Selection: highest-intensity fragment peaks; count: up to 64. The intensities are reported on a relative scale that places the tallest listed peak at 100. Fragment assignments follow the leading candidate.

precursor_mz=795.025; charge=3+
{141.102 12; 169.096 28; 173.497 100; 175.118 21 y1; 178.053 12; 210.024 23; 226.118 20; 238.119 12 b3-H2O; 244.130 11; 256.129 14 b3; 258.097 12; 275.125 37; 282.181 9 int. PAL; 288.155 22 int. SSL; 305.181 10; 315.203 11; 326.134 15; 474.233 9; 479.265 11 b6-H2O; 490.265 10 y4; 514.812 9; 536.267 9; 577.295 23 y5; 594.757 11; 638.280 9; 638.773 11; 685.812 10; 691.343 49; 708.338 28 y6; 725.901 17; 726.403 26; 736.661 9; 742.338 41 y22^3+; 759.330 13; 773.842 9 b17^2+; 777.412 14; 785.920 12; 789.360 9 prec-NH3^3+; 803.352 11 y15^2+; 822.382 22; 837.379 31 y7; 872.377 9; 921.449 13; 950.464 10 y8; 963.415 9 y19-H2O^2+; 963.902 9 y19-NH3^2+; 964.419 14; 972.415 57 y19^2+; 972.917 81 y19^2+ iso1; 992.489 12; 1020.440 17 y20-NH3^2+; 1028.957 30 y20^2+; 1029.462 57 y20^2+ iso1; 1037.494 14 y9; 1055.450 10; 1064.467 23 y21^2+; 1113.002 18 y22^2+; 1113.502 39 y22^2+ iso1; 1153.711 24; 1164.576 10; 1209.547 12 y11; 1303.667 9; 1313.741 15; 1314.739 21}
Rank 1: ASPALGSGHHDGSGDSLEMSSLDR
ID confidence: 99%
Chemical formula: C95H151N31O39S; Matched intensity: 49%; Bonds covered: 13 of 23; Neutral mass: 2382.053 Da

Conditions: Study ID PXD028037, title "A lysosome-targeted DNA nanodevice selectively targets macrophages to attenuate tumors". The sample is from Mus musculus. Proteins were cut into peptides with trypsin. Instrument and fragmentation method: Orbitrap Fusion Lumos, HCD.